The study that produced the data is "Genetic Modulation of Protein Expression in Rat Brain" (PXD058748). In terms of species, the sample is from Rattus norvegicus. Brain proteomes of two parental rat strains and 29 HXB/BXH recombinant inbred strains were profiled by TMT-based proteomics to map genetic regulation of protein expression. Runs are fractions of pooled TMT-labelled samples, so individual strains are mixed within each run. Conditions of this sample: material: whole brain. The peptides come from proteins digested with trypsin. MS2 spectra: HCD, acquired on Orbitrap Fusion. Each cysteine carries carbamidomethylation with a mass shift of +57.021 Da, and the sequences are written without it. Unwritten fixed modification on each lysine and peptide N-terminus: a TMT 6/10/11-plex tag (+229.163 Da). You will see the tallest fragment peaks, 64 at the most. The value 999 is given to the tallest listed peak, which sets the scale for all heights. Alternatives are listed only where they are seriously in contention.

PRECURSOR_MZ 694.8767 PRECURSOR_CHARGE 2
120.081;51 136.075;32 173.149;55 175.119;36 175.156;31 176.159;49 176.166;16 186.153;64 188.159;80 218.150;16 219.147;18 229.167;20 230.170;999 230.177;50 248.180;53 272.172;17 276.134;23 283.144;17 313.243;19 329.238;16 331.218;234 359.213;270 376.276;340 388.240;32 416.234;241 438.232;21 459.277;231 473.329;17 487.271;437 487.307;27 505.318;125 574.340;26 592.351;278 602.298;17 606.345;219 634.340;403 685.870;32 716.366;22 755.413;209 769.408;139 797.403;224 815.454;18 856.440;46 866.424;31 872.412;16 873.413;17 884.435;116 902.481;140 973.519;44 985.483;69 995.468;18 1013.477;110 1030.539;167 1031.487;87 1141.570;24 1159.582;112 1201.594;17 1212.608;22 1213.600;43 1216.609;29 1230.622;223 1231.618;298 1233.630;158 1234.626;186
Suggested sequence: EGAFYSEK, almost certain
Modified residues: only the fixed ones
Formula: C58[13C]8H99N11[15N]2O19
Precursor error: -0.1 ppm
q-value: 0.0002
Organism: Rattus norvegicus
Residues whose order the peaks leave open: none
Fragment annotation: 376.276 y1, 505.318 y2, 592.351 y3, 755.413 y4, 902.481 y5, 973.519 y6, 1030.539 y7, 359.213 b1, 416.234 b2, 487.271 b3, 634.340 b4, 797.403 b5, 884.435 b6, 1013.477 b7, 487.307 y2-H2O, 574.340 y3-H2O, 866.424 b6-H2O, 995.468 b7-H2O, 331.218 a1, 388.240 a2, 459.277 a3, 606.345 a4, 769.408 a5, 856.440 a6, 985.483 a7, 685.870 precursor-H2O²⁺, 276.134 GAF internal, 120.081 immonium F, 136.075 immonium Y, 230.170 intact tag